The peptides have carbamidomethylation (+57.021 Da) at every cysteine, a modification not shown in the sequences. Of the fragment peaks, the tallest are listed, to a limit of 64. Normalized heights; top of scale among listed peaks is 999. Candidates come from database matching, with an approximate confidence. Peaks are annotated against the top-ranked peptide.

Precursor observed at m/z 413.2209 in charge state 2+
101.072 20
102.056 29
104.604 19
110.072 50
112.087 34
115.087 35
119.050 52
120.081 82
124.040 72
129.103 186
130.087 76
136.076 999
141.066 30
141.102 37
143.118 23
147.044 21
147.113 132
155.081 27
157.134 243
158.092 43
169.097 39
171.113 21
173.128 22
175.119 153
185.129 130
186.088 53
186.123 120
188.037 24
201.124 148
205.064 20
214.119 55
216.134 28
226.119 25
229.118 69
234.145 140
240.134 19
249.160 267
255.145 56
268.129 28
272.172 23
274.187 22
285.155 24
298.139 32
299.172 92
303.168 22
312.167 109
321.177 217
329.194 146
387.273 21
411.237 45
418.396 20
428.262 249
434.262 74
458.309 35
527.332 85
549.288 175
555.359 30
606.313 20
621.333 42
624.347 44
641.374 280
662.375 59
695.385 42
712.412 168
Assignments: y1 +K = 147.113, y2 +S = 234.145, y3 +S = 321.177, y4 +I = 434.262, y5 +D = 549.288, y6 +I = 662.375, y1-H2O = 129.103, y1-NH3 = 130.087, y2-H2O = 216.134, y3-H2O = 303.168, a2 = 249.160, Y immonium = 136.076
Plausible peptides:
1) YIDISSK [almost certain]
Modified residues: none; Calculated mass: 824.4280 Da; Precursor error: -0.9 ppm; Share of listed intensity explained: 42%; Backbone bonds with an ion: 6 of 6; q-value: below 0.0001; From protein: Outer membrane protein W (L490_4665, A0ABR4RKR2); Location: 180-186; Species: Bordetella bronchiseptica; Measured neutral mass: 824.427 Da
Probably mixed in: LANVVGPR, charge 2, m/z 413.25; its peaks: y1 = 175.119, b2 = 185.129, y2 = 272.172, b3 = 299.172, y3 = 329.194, y4 = 428.262, y5 = 527.332, y6 = 641.374, y7 = 712.412

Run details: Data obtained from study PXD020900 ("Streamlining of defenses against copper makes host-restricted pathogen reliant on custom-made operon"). Sample organism: Bordetella bronchiseptica. French press lysis; ultracentrifugation into soluble and insoluble fractions; short SDS-PAGE stacking, one gel slice per sample, in-gel trypsin digestion; nanoLC C18 500 mm, 170 min gradient; Q Exactive HCD top-15 DDA. Recorded for this sample: material: cells; medium: Stainer-Scholte medium. The digest was prepared with trypsin. These spectra were measured on Q Exactive.